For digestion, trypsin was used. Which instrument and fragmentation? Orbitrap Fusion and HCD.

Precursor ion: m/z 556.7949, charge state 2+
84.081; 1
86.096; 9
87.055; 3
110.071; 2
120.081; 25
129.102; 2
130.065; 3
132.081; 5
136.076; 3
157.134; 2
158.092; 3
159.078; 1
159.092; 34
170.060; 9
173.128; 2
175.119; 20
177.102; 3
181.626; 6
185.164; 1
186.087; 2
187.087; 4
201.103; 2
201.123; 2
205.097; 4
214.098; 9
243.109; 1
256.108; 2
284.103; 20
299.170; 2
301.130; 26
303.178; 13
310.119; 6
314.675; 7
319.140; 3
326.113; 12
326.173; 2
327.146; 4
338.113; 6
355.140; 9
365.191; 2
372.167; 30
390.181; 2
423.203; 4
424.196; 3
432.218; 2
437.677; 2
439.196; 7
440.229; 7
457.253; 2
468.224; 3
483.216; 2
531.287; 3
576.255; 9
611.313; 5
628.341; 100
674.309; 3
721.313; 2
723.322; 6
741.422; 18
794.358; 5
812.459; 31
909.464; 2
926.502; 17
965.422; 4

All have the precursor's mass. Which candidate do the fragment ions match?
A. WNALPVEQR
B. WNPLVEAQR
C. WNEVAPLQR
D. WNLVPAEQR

Answer: A
Compare the matched b and y ions: 11 for A, 5 for B, 5 for C and 6 for D.

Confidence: 99%
Peak identities: 175.119 is y1, 303.178 is y2, 432.218 is y3, 531.287 is y4, 628.341 is y5, 314.675 is y5^2, 741.422 is y6, 812.459 is y7, 926.502 is y8, 301.130 is b2, 372.167 is b3, 158.092 is y1-NH3, 611.313 is y5-NH3, 284.103 is b2-NH3, 355.140 is b3-NH3, 468.224 is b4-NH3, 186.087 is internal-NA, 299.170 is internal-NAL, 326.173 is internal-PVE, 86.096 is Imm-L/I, 87.055 is Imm-N, 159.092 is Imm-W